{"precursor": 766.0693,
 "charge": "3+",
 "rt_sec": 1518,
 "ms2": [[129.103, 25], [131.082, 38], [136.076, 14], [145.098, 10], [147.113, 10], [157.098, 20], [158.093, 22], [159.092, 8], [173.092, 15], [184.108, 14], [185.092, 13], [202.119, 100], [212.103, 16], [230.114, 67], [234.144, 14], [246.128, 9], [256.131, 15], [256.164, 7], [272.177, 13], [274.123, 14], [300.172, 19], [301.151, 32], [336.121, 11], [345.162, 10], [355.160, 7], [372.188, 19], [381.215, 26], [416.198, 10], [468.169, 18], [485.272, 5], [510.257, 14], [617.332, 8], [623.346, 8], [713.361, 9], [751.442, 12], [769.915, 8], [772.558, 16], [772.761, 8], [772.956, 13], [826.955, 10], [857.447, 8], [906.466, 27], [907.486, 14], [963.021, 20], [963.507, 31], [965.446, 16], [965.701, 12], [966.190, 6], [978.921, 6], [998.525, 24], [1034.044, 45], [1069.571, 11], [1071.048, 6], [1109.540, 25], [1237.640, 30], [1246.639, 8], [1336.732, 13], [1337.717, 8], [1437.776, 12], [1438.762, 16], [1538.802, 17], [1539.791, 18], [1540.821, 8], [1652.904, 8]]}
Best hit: [+57.0215]-TAAALC[+57.0215]LTTVKNEDKLEFSK
Confidence in the match: moderate
Next best: -
Neutral mass: 2295.186 Da
Peaks accounted for: [(202.119, "a2"), (230.114, "b2"), (1034.044, "y18++"), (131.082, "a1"), (301.151, "b3"), (1237.640, "y10"), (906.466, "y15++"), (381.215, "y3"), (129.103, "y1-H2O"), (1109.540, "y9"), (998.525, "y17++"), (963.021, "y16++"), (372.188, "b4"), (1538.802, "y13"), (212.103, "b2-H2O"), (234.144, "y2"), (274.123, "internal-LC[+57.0215]"), (510.257, "y4"), (1336.732, "y11"), (751.442, "y6"), (1437.776, "y12"), (1069.571, "y19++"), (416.198, "internal-AALC[+57.0215]"), (147.113, "y1"), (345.162, "internal-ALC[+57.0215]"), (246.128, "internal-LC[+57.0215]-CO"), (769.915, "y13++"), (623.346, "y5"), (256.164, "internal-AAL"), (485.272, "b5")]

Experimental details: Source species: Arabidopsis thaliana. Recorded for this sample: strain: Col-0; extract: anti-FLAG immunoprecipitation of pupylated proteins. Digest: trypsin. Tandem mass spectra were obtained on Orbitrap Fusion Lumos by means of HCD fragmentation.